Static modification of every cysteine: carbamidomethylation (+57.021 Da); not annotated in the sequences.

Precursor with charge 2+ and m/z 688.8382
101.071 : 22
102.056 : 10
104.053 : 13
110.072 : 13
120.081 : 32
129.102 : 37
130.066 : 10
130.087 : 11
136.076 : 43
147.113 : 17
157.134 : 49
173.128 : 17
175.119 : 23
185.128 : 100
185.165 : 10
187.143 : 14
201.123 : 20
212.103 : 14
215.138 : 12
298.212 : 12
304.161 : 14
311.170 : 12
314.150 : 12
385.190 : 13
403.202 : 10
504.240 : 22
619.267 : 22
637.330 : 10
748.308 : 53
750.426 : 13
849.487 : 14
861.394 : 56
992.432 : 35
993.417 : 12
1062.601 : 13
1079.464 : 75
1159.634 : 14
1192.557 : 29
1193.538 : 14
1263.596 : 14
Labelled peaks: {"185.128": "b2", "1079.464": "y9", "861.394": "y7", "748.308": "y6", "157.134": "a2", "992.432": "y8", "1192.557": "y10", "175.119": "y1", "504.240": "y4", "619.267": "y5", "201.123": "int. LS", "173.128": "int. LS-CO", "1263.596": "y11", "304.161": "y2", "104.053": "imm M", "298.212": "b3", "403.202": "int. ALSM", "102.056": "imm E"}
ID: IALSMIEDAEER
Conf.: almost certain, 99%
Competing matches: none found
Chemical formula: C57H97N15O22S
Calculated mass: 1375.6653 Da
Precursor mass error: -2.5 ppm
Bond coverage: 10 of 11
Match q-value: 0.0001
Observed mass: 1375.662 Da

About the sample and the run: The proteins had been digested by trypsin.